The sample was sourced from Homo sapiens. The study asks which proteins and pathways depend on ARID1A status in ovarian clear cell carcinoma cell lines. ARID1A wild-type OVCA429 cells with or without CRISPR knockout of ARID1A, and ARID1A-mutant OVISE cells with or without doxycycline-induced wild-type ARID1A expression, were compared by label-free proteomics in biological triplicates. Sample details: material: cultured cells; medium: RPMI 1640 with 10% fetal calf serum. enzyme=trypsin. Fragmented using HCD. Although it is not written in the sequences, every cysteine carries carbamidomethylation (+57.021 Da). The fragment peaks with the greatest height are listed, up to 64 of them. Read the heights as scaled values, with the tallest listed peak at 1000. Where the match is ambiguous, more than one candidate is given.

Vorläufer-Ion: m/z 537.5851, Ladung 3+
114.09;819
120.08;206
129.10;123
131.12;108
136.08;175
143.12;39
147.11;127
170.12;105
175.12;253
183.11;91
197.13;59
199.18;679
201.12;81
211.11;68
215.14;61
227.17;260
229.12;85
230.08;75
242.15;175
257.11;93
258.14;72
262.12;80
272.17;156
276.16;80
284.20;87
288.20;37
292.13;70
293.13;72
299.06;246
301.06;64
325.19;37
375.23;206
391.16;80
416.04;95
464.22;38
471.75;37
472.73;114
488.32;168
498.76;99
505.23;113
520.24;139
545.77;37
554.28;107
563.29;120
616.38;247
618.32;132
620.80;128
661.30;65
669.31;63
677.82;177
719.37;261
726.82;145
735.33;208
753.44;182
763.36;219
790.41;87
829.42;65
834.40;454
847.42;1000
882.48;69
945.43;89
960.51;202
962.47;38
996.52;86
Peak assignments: 175.12 [y(1)], 288.20 [y(2)], 375.23 [y(3)], 488.32 [y(4)], 616.38 [y(5)], 753.44 [y(6)], 882.48 [y(7)], 996.52 [y(8)], 498.76 [y(8) 2+], 563.29 [y(9) 2+], 620.80 [y(10) 2+], 677.82 [y(11) 2+], 735.33 [y(12) 2+], 257.11 [b(2)], 554.28 [y(9)-H2O 2+], 669.31 [y(11)-NH3 2+], 726.82 [y(12)-NH3 2+], 114.09 [a(1)], 229.12 [a(2)]
Top hit: [+42.0106]-VDNDENEHQLSLR - 99%
Elemental formula: C65H103N21O27
Cleavages seen: 12 of 12
Protein match: Nucleophosmin (NPM1, P06748)
Location: 33-45
Species: Homo sapiens
Order taken from the database: none